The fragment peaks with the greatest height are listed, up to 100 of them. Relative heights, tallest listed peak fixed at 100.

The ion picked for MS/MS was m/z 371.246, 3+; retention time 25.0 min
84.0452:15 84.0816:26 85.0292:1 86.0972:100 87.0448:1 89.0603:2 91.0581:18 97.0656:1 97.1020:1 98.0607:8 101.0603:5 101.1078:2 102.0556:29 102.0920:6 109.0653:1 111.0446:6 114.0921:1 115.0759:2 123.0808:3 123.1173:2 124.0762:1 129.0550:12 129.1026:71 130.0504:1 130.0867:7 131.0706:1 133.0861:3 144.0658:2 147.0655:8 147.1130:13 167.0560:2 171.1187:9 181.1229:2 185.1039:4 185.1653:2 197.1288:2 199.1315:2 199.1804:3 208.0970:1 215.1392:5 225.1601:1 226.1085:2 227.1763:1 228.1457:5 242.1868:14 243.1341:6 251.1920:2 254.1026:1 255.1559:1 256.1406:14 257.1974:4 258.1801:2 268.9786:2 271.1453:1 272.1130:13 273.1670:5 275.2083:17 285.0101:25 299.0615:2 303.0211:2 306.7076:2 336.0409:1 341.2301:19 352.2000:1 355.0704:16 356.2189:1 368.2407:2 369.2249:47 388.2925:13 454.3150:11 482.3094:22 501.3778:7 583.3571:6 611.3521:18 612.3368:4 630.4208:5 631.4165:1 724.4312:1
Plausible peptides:
* (fo)-RAILEILKK - 0.80
Observed mass: 1110.716 Da
Assigned peaks: imm. E-H2O = 84.0452, imm. K-NH3 = 84.0816, imm. L/I = 86.0972, imm. K = 101.1078, imm. E = 102.0556, y1-H2O = 129.1026, y1-NH3 = 130.0867, y1 = 147.1130, b1 = 185.1039, IL-CO internal = 199.1804, LE-CO internal = 215.1392, IL internal = 227.1763, a2 = 228.1457, LK internal = 242.1868, LE internal = 243.1341, y4++ = 251.1920, b2 = 256.1406, y2-H2O = 257.1974, y2-NH3 = 258.1801, y2 = 275.2083, y5-H2O++ = 306.7076, a3 = 341.2301, b3-NH3 = 352.2000, ILE internal = 356.2189, b3 = 369.2249, y3 = 388.2925, a4 = 454.3150, b4 = 482.3094, y4 = 501.3778, a5 = 583.3571, b5 = 611.3521, y5 = 630.4208, b6 = 724.4312

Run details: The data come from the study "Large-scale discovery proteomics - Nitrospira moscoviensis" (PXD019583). organism=Nitrospira moscoviensis. Sample conditions: strain: M-1; genome: NZ_CP011801.1; material: cells; medium: NOB mineral salts medium with nitrite; setting: membrane bioreactor, steady state; extract: membrane protein fraction (DDM solubilised). Enzyme: trypsin. Data acquired on Q Exactive.